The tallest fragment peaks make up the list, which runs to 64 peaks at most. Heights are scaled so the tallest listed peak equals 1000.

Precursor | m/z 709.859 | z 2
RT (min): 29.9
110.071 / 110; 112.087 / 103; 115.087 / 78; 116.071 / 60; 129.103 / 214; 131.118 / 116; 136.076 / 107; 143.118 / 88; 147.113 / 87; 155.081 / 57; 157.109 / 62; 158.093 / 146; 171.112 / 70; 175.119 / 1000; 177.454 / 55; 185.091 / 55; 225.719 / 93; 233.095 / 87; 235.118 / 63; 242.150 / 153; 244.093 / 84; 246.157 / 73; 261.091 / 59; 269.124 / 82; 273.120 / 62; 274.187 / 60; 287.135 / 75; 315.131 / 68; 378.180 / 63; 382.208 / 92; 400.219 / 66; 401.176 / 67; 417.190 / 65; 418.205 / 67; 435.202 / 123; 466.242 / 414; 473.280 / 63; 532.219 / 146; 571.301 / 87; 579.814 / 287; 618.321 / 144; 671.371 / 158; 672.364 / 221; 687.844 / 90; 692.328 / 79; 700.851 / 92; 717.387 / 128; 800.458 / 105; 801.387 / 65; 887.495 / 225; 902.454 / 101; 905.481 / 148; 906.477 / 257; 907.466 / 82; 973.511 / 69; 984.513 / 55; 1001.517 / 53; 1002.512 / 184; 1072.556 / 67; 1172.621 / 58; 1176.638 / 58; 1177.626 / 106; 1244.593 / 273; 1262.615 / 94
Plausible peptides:
1. MERDGLVTVAGDR, very strong, 99%
Modifications: none
Elemental formula: C57H99N19O21S
Cleavages seen: 9 of 12
From protein: Metal-dependent transcriptional regulator (OGH68_15805, A0ABY6I7T7)
Location: 48-60
Observed mass: 1417.703 Da
Residues the ladder does not order: M1-E2, G5-L6, G11-D12
Peak identities: 112.087 R-NH3 immonium, 143.118 int. GL-CO, 157.109 y1-H2O, 158.093 y1-NH3, 171.112 int. GL, 175.119 y1, 233.095 a2, 244.093 int. AGD, 261.091 b2, 273.120 y2-NH3, 401.176 y4-NH3, 417.190 b3, 418.205 y4, 532.219 b4, 571.301 y11-NH3++, 579.814 y11++, 618.321 y6, 700.851 precursor-H2O++, 717.387 y7, 801.387 b7, 887.495 y9, 902.454 b8, 973.511 a9, 984.513 y10-H2O, 1001.517 b9, 1002.512 y10, 1072.556 b10, 1244.593 b12

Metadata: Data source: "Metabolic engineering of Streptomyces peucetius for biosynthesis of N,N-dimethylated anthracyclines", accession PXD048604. Sample source (organism): Streptomyces peucetius subsp. caesius. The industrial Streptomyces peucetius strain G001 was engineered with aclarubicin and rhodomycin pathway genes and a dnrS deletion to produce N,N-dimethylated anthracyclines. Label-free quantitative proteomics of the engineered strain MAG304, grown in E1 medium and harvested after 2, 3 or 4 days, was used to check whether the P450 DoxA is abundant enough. The protein sample was treated with trypsin for digestion. Spectra were acquired by HCD fragmentation; the instrument was Q Exactive HF.